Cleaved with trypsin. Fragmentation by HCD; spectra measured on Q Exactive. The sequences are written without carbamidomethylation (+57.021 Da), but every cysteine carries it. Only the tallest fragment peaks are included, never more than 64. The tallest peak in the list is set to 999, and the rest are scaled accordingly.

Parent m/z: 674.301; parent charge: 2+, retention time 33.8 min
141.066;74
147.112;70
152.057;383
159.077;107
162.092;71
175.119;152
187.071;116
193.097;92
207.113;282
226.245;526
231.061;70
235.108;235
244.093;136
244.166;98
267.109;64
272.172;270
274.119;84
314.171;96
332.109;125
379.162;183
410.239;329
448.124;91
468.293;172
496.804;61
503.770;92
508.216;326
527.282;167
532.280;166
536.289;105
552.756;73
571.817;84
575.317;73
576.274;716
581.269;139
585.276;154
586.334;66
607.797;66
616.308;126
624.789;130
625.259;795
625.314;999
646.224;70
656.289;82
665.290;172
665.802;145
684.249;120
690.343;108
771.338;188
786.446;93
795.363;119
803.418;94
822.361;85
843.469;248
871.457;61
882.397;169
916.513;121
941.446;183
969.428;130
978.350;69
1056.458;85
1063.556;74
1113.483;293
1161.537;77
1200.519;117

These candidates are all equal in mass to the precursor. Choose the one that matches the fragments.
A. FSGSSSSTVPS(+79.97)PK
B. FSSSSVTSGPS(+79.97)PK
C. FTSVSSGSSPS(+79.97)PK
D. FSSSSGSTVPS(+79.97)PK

Choice A, FSGSSSSTVPS(+79.97)PK. Matched b and y ions by option: 11 for A, 6 for B, 4 for C and 7 for D.

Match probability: 90%
Fragment ions: 410.239 [y4-98] | 508.216 [y4] | 1113.483 [y11] | 207.113 [a2] | 235.108 [b2] | 379.162 [b4] | 665.290 [prec-18(2+)] | 882.397 [y8] | 969.428 [y9] | 795.363 [y7] | 1200.519 [y12] | 244.166 [y2] | 822.361 [b9-18] | 1056.458 [y10] | 274.119 [b3-18] | 147.112 [y1] | 871.457 [y9-98]